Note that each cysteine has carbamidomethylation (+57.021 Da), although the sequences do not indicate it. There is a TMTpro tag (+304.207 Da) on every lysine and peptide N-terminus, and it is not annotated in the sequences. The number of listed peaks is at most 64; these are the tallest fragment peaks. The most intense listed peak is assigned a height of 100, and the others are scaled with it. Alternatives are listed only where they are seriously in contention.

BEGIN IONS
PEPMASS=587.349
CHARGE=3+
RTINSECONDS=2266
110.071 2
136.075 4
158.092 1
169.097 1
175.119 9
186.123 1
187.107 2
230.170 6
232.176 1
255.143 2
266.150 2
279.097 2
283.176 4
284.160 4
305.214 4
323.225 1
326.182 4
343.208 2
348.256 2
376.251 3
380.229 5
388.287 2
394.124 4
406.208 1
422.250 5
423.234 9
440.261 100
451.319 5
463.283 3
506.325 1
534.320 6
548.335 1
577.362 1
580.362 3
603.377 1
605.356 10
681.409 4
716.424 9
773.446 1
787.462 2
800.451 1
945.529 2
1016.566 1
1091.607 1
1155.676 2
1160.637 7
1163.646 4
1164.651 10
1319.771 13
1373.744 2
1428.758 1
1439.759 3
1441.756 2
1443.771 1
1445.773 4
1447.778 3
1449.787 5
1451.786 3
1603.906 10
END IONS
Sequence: ASAAPAKDPPAR [high]
Mods: only the fixed ones
Share of listed intensity explained: 58%
Bonds covered: 9 of 11
Source protein: Treacle protein (Tcof1, O08784)
Position in protein: 223-234
Measured neutral mass: 1759.025 Da
Annotated peaks: 158.09 y1-NH3; 169.10 int. AP; 175.12 y1; 266.15 int. PPA; 305.21 cleaved tag; 326.18 y3-NH3; 343.21 y3; 348.26 a1; 376.25 b1; 422.25 y4-H2O; 423.23 y4-NH3; 440.26 y4; 463.28 b2; 506.33 a3; 534.32 b3; 548.34 int. KD; 577.36 a4; 603.38 b7++; 605.36 b4; 716.42 int. PAKD; 773.45 b6; 1155.68 y8

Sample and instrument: The sample comes from Mus musculus. Conditions of this sample: material: chondrocytes; extract: total protein (unenriched); fraction: 05. The protease used was trypsin. Mass spectrometer: Orbitrap Fusion Lumos.